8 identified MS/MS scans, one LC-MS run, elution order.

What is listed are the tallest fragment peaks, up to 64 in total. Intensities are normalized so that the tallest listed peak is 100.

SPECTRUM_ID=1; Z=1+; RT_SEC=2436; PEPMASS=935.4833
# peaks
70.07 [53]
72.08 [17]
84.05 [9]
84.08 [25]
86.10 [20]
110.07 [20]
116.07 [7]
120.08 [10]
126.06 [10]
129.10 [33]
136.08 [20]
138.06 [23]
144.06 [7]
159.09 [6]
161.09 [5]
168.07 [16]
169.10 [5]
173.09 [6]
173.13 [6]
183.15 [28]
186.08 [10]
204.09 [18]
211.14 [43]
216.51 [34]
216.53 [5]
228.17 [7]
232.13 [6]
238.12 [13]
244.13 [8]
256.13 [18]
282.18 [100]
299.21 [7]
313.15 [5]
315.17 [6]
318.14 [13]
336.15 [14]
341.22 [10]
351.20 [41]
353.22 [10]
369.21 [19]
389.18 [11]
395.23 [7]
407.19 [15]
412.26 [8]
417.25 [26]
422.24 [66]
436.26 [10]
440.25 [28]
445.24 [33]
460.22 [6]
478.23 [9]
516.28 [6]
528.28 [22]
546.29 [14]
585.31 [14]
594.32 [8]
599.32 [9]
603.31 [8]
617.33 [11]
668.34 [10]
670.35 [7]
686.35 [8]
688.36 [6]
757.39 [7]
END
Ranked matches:
  SAPLAYTAAA, 99%
Calculated monoisotopic mass: 934.4760 Da
Precursor mass error: +0.0 ppm
Matched intensity: 49%
Bonds covered: 6 of 9
Species: Hermetia illucens
Labelled peaks: y2 (161.09) | y3 (232.13) | b3 (256.13) | b4 (369.21) | b5 (440.25) | b6 (603.31) | y4-H2O (315.17) | y5-H2O (478.23) | b5-H2O (422.24) | b6-H2O (585.31) | b7-H2O (686.35) | b8-H2O (757.39) | a4 (341.22) | a5 (412.26) | internal-TAA (244.13) | internal-APL (282.18) | internal-AYT-H2O (318.14) | internal-AYT (336.15) | internal-APLA (353.22) | internal-AYTA (407.19) | internal-PLAY (445.24) | internal-PLAYT (546.29) | internal-PLAYTA (617.33) | immonium P (70.07) | immonium L/I (86.10) | immonium Y (136.08)

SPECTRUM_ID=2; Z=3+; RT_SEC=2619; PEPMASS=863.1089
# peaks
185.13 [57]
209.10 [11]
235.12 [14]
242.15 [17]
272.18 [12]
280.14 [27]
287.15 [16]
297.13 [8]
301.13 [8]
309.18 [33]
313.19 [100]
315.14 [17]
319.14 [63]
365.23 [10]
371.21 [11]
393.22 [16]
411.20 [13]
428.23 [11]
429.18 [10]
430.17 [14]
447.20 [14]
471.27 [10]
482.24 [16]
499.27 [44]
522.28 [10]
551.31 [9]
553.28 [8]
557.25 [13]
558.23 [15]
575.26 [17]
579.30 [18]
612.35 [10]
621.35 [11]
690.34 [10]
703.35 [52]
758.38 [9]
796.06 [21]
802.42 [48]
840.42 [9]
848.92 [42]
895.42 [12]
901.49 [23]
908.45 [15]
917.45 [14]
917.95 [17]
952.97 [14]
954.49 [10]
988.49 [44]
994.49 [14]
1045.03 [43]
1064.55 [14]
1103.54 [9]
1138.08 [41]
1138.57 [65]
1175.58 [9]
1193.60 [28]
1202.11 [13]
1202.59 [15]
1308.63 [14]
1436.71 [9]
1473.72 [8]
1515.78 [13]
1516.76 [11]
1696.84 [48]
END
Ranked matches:
  ALQWIAAHPYKDEYVVKQQHY, 99%
Calculated monoisotopic mass: 2586.3019 Da
Precursor mass error: +1.1 ppm
Matched intensity: 80%
Bonds covered: 17 of 20
Species: Hermetia illucens
Labelled peaks: y2 (319.14) | y3 (447.20) | y4 (575.26) | y5 (703.35) | y6 (802.42) | y7 (901.49) | y8 (1064.55) | y9 (1193.60) | y10 (1308.63) | y11 (1436.71) | y13 (1696.84) | y13^2 (848.92) | y14^2 (917.45) | y15^2 (952.97) | y16^2 (988.49) | y17^2 (1045.03) | y18^2 (1138.08) | y19^2 (1202.11) | b2 (185.13) | b3 (313.19) | b4 (499.27) | b5 (612.35) | y2-H2O (301.13) | y3-NH3 (430.17) | y4-H2O (557.25) | y4-NH3 (558.23) | y9-H2O (1175.58) | y14-H2O^2 (908.45) | b4-NH3 (482.24) | a4 (471.27) | internal-AH (209.10) | internal-HP (235.12) | internal-LQ (242.15) | internal-AAH (280.14) | internal-QW-CO (287.15) | internal-QW (315.14) | internal-WIA (371.21) | internal-IAAH (393.22) | internal-LQW (428.23) | internal-KQQH (522.28) | y14^2+i (917.95) | y18^2+i (1138.57)

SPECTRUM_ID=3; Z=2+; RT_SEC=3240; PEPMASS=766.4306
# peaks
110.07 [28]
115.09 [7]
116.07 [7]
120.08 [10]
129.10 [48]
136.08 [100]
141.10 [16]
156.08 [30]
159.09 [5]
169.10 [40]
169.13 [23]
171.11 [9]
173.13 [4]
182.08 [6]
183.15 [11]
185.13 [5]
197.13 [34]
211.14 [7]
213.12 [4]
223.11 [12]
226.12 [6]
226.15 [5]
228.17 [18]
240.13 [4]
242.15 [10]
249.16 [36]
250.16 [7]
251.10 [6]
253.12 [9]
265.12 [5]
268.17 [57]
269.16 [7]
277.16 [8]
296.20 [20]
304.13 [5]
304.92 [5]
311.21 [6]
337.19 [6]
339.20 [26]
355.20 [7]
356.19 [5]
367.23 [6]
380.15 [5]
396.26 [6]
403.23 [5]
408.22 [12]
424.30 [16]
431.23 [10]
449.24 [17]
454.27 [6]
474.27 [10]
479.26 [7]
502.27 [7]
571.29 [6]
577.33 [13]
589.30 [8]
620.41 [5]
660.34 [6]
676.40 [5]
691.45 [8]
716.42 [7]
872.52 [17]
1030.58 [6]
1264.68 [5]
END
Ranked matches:
  APVAYSAPVVKPVAY, 99%
Calculated monoisotopic mass: 1530.8446 Da
Precursor mass error: +1.3 ppm
Matched intensity: 62%
Bonds covered: 11 of 14
Labelled peaks: y1 (182.08) | y2 (253.12) | y4 (449.24) | y5 (577.33) | y6 (676.40) | y8 (872.52) | y10 (1030.58) | y12 (1264.68) | b2 (169.10) | b3 (268.17) | b4 (339.20) | b5 (502.27) | b6 (589.30) | b7 (660.34) | y4-H2O (431.23) | b3-H2O (250.16) | b6-H2O (571.29) | a2 (141.10) | a4 (311.21) | a5 (474.27) | internal-PV-CO (169.13) | internal-VA (171.11) | internal-PV (197.13) | internal-YS-CO (223.11) | internal-KP (226.15) | internal-VK (228.17) | internal-YS (251.10) | internal-PVV (296.20) | internal-SAPV (355.20) | internal-APVV (367.23) | internal-KPVA (396.26) | internal-PVVKPV (620.41) | immonium Y (136.08)

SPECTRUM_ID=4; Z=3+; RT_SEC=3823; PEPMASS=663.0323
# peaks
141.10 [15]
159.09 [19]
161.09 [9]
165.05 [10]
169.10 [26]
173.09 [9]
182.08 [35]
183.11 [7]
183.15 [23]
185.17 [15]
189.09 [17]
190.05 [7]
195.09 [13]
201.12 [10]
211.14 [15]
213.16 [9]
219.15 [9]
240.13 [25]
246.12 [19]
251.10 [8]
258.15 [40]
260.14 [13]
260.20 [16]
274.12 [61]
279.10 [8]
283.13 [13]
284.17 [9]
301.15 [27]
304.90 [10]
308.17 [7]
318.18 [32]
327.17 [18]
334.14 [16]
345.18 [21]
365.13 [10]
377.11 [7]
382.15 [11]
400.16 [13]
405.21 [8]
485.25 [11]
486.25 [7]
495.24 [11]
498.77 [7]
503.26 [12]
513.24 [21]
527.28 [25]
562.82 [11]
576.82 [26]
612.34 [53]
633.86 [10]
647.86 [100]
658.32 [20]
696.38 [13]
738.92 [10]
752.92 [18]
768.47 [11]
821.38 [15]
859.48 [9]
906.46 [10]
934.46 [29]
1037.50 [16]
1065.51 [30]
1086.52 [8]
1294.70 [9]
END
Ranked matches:
  HGLAGPVLGGHGVAAPIISTY, 99%
Calculated monoisotopic mass: 1986.0687 Da
Precursor mass error: +3.2 ppm
Matched intensity: 31%
Bonds covered: 12 of 20
Species: Hermetia illucens
Labelled peaks: y1 (182.08) | y2 (283.13) | b2 (195.09) | b3 (308.17) | b10 (859.48) | b11^2 (498.77) | b12^2 (527.28) | b13^2 (576.82) | b14^2 (612.34) | b15 (1294.70) | b15^2 (647.86) | b16^2 (696.38) | b17^2 (752.92) | internal-AAP (240.13)

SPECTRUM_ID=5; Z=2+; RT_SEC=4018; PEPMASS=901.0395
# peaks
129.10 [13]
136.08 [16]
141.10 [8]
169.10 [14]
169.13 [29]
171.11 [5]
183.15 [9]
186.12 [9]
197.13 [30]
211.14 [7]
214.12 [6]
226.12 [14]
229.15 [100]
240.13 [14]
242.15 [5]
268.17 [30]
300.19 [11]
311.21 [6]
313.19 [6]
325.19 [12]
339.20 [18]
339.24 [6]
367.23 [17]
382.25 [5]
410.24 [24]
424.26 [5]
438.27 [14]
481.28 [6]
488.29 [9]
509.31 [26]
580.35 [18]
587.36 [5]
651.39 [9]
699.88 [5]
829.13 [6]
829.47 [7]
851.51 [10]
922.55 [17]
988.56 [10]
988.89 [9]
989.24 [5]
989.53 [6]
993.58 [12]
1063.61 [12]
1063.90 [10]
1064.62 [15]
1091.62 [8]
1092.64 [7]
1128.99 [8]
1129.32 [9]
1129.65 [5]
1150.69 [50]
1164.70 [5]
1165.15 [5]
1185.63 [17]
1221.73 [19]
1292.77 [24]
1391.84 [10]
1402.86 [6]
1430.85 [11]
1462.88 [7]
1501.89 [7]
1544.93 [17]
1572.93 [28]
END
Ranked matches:
  AAPVAVAAPAVRTAAIAAPI, 90%
Calculated monoisotopic mass: 1800.0622 Da
Precursor mass error: +1.3 ppm
Matched intensity: 65%
Bonds covered: 9 of 19
Species: Hermetia illucens
Labelled peaks: y2 (229.15) | y3 (300.19) | y12 (1150.69) | y13 (1221.73) | y14 (1292.77) | y15 (1391.84) | y16 (1462.88) | b3 (240.13) | b4 (339.20) | b5 (410.24) | b6 (509.31) | b7 (580.35) | b8 (651.39) | b16 (1430.85) | b17 (1501.89) | b18 (1572.93) | y2-H2O (211.14) | y17-NH3 (1544.93) | a4 (311.21) | a16 (1402.86) | internal-AP-CO (141.10) | internal-AP (169.10) | internal-PV-CO (169.13) | internal-VA (171.11) | internal-PV (197.13) | internal-AVA (242.15) | internal-APV (268.17) | internal-AVAA (313.19) | internal-PVAV (367.23) | internal-PVAVA (438.27)

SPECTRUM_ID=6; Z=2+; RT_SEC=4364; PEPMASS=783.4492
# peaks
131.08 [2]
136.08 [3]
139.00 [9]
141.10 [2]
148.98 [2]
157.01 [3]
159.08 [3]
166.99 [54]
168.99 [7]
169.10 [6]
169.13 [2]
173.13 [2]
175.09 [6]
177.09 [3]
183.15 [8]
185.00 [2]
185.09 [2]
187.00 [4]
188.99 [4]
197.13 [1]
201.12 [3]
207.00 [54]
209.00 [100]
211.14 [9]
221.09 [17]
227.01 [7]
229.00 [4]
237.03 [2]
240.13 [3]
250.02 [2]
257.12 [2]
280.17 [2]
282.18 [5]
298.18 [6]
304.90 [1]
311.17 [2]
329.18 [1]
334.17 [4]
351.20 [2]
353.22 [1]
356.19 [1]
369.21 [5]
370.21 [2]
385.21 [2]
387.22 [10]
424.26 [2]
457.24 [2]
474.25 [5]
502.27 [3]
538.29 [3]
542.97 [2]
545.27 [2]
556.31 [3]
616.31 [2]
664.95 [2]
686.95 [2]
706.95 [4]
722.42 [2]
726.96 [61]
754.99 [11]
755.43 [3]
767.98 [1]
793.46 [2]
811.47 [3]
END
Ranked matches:
  SLGAQVIAAPAISPLSA, 90%
Calculated monoisotopic mass: 1564.8825 Da
Precursor mass error: +0.9 ppm
Matched intensity: 11%
Bonds covered: 8 of 16
Species: Hermetia illucens
Labelled peaks: y2 (177.09) | y4 (387.22) | y5 (474.25) | y8 (755.43) | b2 (201.12) | b4 (329.18) | b5 (457.24) | b6 (556.31) | b9 (811.47) | y2-H2O (159.08) | y4-H2O (369.21) | b3-H2O (240.13) | b4-H2O (311.17) | b6-H2O (538.29) | b8-H2O (722.42) | b9-H2O (793.46) | a2 (173.13)

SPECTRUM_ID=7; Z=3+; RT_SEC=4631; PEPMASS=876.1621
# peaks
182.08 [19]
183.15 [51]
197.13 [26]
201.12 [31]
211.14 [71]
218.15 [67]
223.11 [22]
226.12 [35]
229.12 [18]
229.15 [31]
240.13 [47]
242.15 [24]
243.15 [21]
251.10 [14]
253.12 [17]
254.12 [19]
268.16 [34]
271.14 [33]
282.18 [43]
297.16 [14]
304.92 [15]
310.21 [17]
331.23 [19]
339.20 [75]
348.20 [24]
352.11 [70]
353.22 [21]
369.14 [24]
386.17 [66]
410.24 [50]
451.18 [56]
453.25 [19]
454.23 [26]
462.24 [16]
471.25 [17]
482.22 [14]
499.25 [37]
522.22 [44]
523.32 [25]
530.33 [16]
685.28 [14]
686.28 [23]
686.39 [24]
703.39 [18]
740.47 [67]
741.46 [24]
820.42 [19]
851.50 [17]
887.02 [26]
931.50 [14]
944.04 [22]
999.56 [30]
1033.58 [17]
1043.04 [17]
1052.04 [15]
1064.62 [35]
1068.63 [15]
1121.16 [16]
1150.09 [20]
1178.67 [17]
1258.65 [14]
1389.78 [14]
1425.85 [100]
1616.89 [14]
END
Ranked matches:
  GNVDILQNPLHPLFSLQPLQAIKA, 90%
Calculated monoisotopic mass: 2625.4643 Da
Precursor mass error: +0.1 ppm
Matched intensity: 50%
Bonds covered: 11 of 23
Species: Hermetia illucens
Labelled peaks: y2 (218.15) | y3 (331.23) | y5 (530.33) | y7 (740.47) | y10 (1068.63) | y13 (1425.85) | y16^2 (887.02) | y17^2 (944.04) | y19^2 (1064.62) | y20^2 (1121.16) | y21^2 (1178.67) | b3 (271.14) | b4 (386.17) | b5 (499.25) | y2-NH3 (201.12) | y8-NH3 (851.50) | y18-NH3^2 (999.56) | b3-NH3 (254.12) | b4-NH3 (369.14) | b5-NH3 (482.22) | a3 (243.15) | a5 (471.25) | internal-LQP (339.20) | internal-PLH (348.20) | internal-PLQA (410.24) | internal-LQNP (453.25) | internal-NPLH (462.24) | internal-PLQAI (523.32) | internal-PLFSLQ (686.39)

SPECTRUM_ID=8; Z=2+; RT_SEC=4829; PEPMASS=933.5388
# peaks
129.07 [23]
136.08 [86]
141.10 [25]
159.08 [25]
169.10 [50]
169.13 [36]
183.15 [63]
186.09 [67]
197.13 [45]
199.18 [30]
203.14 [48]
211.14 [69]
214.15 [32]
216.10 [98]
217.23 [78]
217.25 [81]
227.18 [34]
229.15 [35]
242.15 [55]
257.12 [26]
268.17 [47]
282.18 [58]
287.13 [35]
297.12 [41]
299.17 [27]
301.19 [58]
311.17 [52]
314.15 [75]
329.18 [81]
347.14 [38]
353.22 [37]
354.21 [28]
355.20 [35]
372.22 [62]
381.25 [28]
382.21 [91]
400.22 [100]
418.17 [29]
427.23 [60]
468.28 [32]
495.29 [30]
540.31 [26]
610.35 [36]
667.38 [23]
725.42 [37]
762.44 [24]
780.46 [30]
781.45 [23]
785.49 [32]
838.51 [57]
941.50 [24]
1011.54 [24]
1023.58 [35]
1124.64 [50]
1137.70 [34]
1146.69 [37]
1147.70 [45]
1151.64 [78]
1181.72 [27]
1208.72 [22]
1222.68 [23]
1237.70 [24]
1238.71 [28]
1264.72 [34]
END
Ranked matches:
  SAGLAPIGLSSGLLGQQIIA, 99%
Calculated monoisotopic mass: 1865.0622 Da
Precursor mass error: +0.4 ppm
Matched intensity: 47%
Bonds covered: 11 of 19
Species: Hermetia illucens
Labelled peaks: y2 (203.14) | b2 (159.08) | b3 (216.10) | b4 (329.18) | b5 (400.22) | b7 (610.35) | b8 (667.38) | b9 (780.46) | b12 (1011.54) | b13 (1124.64) | b14 (1237.70) | y7-NH3 (725.42) | y8-NH3 (838.51) | y13-H2O (1238.71) | b4-H2O (311.17) | b5-H2O (382.21) | b9-H2O (762.44) | a4 (301.19) | a5 (372.22) | internal-AGL (242.15) | internal-PIG (268.17) | internal-LAP (282.18) | internal-LGQ (299.17) | internal-GQQ (314.15) | internal-PIGL (381.25) | internal-LGQQ (427.23) | internal-PIGLS (468.28)

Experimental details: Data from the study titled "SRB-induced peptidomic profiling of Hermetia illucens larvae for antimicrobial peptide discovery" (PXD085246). The specimen is from Hermetia illucens. Experimental condition: material: whole larvae; time: fifth-instar larvae, 24 h after challenge; treatment: untreated control; extract: 8 M urea lysate, ultrafiltration filtrate (peptides). These are peptides measured without any protease digest. Fragment spectra were generated by HCD and measured on Q Exactive HF-X.